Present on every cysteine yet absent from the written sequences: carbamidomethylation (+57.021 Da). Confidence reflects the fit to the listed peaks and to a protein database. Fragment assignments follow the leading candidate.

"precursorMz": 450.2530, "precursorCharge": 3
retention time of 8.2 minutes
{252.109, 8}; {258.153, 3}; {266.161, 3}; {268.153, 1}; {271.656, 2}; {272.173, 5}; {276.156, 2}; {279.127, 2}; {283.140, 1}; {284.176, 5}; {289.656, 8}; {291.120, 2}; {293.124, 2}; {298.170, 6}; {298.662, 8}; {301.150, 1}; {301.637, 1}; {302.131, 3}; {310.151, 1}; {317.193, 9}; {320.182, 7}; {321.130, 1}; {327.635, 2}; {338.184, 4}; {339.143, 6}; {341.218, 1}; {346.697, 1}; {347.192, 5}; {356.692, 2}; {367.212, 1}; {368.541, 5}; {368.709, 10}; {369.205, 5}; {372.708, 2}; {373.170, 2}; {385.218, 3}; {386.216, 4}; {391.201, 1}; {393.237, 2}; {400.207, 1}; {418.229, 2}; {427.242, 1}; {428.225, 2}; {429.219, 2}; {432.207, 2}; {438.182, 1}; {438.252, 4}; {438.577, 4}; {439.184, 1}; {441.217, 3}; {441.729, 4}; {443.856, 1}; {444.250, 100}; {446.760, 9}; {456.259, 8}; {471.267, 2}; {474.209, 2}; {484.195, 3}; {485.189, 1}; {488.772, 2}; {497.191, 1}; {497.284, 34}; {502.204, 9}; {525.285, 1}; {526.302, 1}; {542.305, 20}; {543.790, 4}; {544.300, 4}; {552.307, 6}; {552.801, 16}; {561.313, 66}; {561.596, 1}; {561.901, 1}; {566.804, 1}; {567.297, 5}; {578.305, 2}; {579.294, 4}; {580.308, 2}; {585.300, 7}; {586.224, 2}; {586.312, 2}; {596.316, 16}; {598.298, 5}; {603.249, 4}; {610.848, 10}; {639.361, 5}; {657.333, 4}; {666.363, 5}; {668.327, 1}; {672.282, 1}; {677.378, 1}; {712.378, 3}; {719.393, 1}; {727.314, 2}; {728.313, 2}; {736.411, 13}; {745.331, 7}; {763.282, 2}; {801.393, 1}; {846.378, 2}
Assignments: 271.656 is y5++ | 298.170 is b5-H2O++ | 298.662 is b5-NH3++ | 317.193 is y3+ | 320.182 is y6++ | 338.184 is b3-H2O+ | 346.697 is b6-H2O++ | 347.192 is b6-NH3++ | 368.709 is y7++ | 386.216 is internal-QTR | 427.242 is y4-H2O+ | 428.225 is y4-NH3+ | 444.250 is precursor-H2O+++ | 446.760 is y8++ | 488.772 is y9-NH3++ | 497.284 is y9++ | 542.305 is y5+ | 543.790 is b10-NH3++ | 552.307 is b10++ | 552.801 is y10-NH3++ | 561.313 is y10++ | 596.316 is b5-NH3+ | 610.848 is y11++ | 639.361 is y6+ | 736.411 is y7+
Sequence: QVQTRPPPQAAR
Est. probability: 0.99
Close rivals: nothing close
Monoisotopic mass: 1347.7371 Da; Mass error: +0.0 ppm; Explained intensity: 64%; Bonds covered: 9 of 11; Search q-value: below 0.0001; Residues the ladder does not order: P8-Q9, A11-R12
Apparently also in the isolation window: HNSYTCEATHK/3 at m/z 449.86, with 252.109 is b2+ | 339.143 is b3+ | 385.218 is y3+ | 456.259 is y4+ | 502.204 is b4+ | 585.300 is y5+ | 603.249 is b5+ | 745.331 is y6+ | 763.282 is b6+ | 846.378 is y7+

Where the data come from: The sample was taken from Myxococcus xanthus. Sample details: material: cells; treatment: biotin 100 µM and cephalexin 35 µg/ml; time: 4 h; medium: 1% CTT liquid medium; extract: streptavidin enrichment of biotinylated proteins, on-bead tryptic digest. The enzyme used for digestion was trypsin. For these measurements the instrument was Orbitrap Exploris 480 and fragmentation was done by HCD.